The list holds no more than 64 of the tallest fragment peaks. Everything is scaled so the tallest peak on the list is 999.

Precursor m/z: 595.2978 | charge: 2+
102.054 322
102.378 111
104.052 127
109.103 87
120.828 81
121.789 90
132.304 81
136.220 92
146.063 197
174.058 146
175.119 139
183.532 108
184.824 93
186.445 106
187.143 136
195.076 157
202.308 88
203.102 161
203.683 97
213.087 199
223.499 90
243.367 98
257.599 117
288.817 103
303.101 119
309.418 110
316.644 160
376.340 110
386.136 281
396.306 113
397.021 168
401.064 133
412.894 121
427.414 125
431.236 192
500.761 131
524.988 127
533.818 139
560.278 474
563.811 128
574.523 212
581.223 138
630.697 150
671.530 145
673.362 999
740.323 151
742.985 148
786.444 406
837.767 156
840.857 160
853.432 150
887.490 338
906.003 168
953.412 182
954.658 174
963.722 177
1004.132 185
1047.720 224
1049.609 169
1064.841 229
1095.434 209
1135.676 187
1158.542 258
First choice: (ac)-METLLEQQR - 0.99
Modifications: acetylation on the N-terminus; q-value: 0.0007; From protein: Splicing factor 3A subunit 3 (MGAL_10B023730, A0A8B6FGC6); Location: 1-9; Organism: Mytilus galloprovincialis; Observed mass: 1188.581 Da
Peak assignments:
102.054 322 immonium E
102.378 111 unknown
104.052 127 immonium M
109.103 87 unknown
120.828 81 unknown
121.789 90 unknown
132.304 81 unknown
136.220 92 unknown
146.063 197 a(1)
174.058 146 b(1)
175.119 139 y(1)
183.532 108 unknown
184.824 93 unknown
186.445 106 unknown
187.143 136 unknown
195.076 157 unknown
202.308 88 unknown
203.102 161 unknown
203.683 97 unknown
213.087 199 unknown
223.499 90 unknown
243.367 98 unknown
257.599 117 unknown
288.817 103 unknown
303.101 119 b(2)
309.418 110 unknown
316.644 160 unknown
376.340 110 unknown
386.136 281 b(3)-H2O
396.306 113 unknown
397.021 168 unknown
401.064 133 unknown
412.894 121 unknown
427.414 125 unknown
431.236 192 y(3)
500.761 131 unknown
524.988 127 unknown
533.818 139 unknown
560.278 474 y(4)
563.811 128 unknown
574.523 212 unknown
581.223 138 unknown
630.697 150 unknown
671.530 145 unknown
673.362 999 y(5)
740.323 151 unknown
742.985 148 unknown
786.444 406 y(6)
837.767 156 unknown
840.857 160 unknown
853.432 150 unknown
887.490 338 y(7)
906.003 168 unknown
953.412 182 unknown
954.658 174 unknown
963.722 177 unknown
1004.132 185 unknown
1047.720 224 unknown
1049.609 169 unknown
1064.841 229 unknown
1095.434 209 unknown
1135.676 187 unknown
1158.542 258 unknown

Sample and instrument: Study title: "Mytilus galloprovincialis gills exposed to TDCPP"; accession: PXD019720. Biological source: Mytilus galloprovincialis. The sample: run type: fraction series; material: gills; mixed conditions: control, solvent control (acetone) and TDCPP 10 µg/L at 7 and 28 days; extract: high pH reversed-phase peptide fraction; fraction: fraction 1. Enzyme used for proteolysis: trypsin. Instrument = LTQ Orbitrap Elite.